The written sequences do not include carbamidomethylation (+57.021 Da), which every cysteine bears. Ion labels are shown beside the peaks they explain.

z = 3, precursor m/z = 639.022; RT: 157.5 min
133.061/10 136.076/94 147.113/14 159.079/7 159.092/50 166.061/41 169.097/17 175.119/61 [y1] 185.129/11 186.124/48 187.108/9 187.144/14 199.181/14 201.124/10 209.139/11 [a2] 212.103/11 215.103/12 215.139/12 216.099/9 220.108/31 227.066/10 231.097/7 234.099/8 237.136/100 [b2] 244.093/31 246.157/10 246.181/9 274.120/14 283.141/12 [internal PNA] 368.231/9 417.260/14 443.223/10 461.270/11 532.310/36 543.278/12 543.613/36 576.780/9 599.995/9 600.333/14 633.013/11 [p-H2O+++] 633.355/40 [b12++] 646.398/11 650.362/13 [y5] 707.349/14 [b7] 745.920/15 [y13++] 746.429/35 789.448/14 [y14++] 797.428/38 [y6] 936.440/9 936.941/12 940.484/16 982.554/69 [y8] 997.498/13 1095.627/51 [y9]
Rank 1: VHTSPNAIIGKFQFTVR - 0.99
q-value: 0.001
Precursor neutral mass: 1914.044 Da
Order not fixed by the main ion series: V1-H2, P5-A7, G10-K11, Q13-V16

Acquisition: Digest: trypsin. Instrument: Q Exactive.